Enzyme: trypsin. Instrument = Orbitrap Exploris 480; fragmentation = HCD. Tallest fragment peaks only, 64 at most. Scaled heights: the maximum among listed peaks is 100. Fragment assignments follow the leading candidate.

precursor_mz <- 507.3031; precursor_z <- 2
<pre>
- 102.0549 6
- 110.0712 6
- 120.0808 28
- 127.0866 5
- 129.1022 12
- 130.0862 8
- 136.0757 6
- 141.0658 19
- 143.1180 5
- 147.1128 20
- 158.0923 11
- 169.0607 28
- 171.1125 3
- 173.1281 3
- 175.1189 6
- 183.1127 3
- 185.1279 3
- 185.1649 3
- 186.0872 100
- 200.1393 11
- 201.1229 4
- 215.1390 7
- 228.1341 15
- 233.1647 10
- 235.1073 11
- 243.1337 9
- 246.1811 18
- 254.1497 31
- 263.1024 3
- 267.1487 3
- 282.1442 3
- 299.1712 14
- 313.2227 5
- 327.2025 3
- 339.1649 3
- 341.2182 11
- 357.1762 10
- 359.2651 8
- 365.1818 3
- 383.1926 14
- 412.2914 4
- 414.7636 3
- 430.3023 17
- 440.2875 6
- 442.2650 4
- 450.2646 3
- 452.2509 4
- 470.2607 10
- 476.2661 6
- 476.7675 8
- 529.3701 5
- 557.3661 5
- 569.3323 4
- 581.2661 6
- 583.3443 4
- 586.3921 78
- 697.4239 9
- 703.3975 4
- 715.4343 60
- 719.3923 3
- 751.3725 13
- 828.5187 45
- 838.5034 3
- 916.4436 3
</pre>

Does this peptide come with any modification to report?
No, none to report.

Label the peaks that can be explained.
b2 186.09; y6 586.39; y7 715.43; y8 828.52; b2-NH3 169.06; y1 147.11; y2 246.18; y4 430.30; internal-NL 228.13; b3 299.17; y1-H2O 129.10; a2 158.09; internal-GVAI 341.22; internal-NL-CO 200.14; internal-NLE 357.18; y7-H2O 697.42; internal-LE 243.13; y3 359.27; y1-NH3 130.09; internal-LE-CO 215.14; Imm-E 102.05; y5 529.37; internal-VA-CO 143.12; y4-H2O 412.29; b3-NH3 282.14; internal-AI 185.13; internal-NLE-H2O 339.16; internal-VA 171.11; y8^2 414.76

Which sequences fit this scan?
ANLEGVAIVK (99%)

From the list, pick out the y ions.
y1, y2, y3, y4, y5, y6, y7 and y8.